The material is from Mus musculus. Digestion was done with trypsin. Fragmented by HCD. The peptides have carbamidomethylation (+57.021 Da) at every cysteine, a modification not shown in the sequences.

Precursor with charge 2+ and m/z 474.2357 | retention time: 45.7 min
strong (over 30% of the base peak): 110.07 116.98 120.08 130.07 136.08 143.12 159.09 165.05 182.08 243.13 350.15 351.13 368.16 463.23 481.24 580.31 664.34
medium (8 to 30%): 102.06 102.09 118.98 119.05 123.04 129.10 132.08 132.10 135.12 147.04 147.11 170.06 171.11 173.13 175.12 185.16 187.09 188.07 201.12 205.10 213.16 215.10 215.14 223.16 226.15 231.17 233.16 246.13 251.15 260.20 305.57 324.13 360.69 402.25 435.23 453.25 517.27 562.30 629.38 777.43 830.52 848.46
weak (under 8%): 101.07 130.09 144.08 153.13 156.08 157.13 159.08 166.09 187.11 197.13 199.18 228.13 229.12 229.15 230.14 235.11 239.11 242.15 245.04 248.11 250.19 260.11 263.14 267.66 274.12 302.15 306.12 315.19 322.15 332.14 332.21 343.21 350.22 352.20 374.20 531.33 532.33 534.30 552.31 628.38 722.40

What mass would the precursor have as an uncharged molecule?
It is 946.457 Da, since (m/z − 1.00728) × 2 gives that value.

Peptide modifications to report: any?
No, none to report.

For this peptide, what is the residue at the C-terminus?
Tyrosine, Y.

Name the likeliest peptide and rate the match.
ETHIVWY
Chance of being right: 90%

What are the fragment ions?
182.08 [y1]; 368.16 [b3]; 481.24 [b4]; 580.31 [b5]; 350.15 [b3-18]; 463.23 [b4-18]; 562.30 [b5-18]; 102.06 [a1]; 453.25 [a4]; 552.31 [a5]; 350.22 [internal-HIV]; 352.20 [internal-THI]; 110.07 [Imm-H]; 136.08 [Imm-Y]; 159.09 [Imm-W]

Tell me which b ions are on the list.
b3, b4 and b5.

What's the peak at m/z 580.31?
m/z 580.31 = b5; the first 5 residues (ETHIV), charge 1+.